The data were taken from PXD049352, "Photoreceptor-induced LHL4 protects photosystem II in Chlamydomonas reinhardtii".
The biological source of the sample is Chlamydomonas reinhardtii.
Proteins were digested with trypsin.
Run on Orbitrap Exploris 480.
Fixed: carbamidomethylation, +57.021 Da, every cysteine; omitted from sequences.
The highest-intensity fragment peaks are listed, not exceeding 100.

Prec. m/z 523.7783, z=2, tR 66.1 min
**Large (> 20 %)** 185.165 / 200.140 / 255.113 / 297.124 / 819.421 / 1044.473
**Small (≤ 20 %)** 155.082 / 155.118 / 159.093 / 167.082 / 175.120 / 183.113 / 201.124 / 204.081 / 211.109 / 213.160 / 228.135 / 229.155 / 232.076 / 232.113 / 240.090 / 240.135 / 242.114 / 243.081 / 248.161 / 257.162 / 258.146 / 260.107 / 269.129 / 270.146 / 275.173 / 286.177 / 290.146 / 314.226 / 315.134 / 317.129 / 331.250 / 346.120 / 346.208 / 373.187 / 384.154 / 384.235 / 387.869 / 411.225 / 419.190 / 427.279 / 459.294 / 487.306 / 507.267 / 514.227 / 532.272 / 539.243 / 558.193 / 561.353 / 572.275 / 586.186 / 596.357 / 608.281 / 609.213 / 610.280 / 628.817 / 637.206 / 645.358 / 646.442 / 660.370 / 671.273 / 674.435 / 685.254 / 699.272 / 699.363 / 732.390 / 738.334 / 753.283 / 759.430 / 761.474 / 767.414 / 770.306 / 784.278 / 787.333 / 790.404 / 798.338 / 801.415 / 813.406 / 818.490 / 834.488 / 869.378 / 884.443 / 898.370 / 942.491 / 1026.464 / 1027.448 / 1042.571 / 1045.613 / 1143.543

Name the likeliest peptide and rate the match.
{"NLSSLLEDR": "very strong, 99%"}

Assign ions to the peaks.
175.120 -> y1, 200.140 -> a2, 211.109 -> b2-NH3, 228.135 -> b2, 290.146 -> y2, 419.190 -> y3, 532.272 -> y4, 645.358 -> y5, 732.390 -> y6, 801.415 -> y7-H2O, 819.421 -> y7

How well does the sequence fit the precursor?
The theoretical value, m/z 523.7775, yields a relative error of +1.6 ppm.